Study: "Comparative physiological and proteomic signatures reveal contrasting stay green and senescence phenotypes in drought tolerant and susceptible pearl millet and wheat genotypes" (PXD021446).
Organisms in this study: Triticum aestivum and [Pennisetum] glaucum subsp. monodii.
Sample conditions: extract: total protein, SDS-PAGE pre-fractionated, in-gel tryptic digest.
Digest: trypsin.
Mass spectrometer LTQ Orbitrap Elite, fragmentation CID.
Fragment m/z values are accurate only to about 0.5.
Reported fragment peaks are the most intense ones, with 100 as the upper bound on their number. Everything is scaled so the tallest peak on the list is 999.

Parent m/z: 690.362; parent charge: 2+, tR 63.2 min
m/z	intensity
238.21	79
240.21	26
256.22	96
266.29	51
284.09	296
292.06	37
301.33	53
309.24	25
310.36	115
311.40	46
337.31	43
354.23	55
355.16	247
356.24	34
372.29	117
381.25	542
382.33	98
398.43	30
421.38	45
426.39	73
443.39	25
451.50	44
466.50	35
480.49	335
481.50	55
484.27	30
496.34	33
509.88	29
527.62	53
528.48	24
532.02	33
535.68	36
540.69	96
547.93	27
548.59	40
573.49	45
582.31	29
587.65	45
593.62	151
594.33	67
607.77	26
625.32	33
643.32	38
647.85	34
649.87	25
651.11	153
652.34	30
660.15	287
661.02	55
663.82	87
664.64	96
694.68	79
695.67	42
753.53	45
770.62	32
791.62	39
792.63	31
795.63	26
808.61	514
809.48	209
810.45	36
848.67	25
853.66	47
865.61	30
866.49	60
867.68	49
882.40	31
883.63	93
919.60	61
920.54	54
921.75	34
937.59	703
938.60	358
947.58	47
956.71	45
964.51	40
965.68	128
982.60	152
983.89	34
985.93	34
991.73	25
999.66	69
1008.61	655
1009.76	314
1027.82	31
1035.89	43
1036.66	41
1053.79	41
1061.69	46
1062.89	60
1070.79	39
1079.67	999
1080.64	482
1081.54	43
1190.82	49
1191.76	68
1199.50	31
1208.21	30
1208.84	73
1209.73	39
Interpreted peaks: 310.36 -> y(2) +YK; 381.25 -> y(3) +A; 480.49 -> y(4) +V; 593.62 -> y(5) +L; 808.61 -> y(7) +NT; 937.59 -> y(8) +E; 1008.61 -> y(9) +A; 1079.67 -> y(10) +A; 540.69 -> y(10)^2+; 301.33 -> b(2) +K(carb)E; 372.29 -> b(3) +A; 443.39 -> b(4) +A; 999.66 -> b(9); 919.60 -> y(8)-H2O; 1061.69 -> y(10)-H2O; 284.09 -> b(2)-NH3; 354.23 -> b(3)-H2O; 355.16 -> b(3)-NH3; 883.63 -> b(8)-NH3; 982.60 -> b(9)-NH3; 356.24 -> b(3)-NH3 13C; 382.33 -> y(3) 13C; 481.50 -> y(4) 13C; 809.48 -> y(7) 13C; 938.60 -> y(8) 13C; 1009.76 -> y(9) 13C; 1080.64 -> y(10) 13C
Rank 1: K(carb)EAAENTLVAYK (moderate, 80%); or (carb)-KEAAENTLVAYK (very weak, 10%)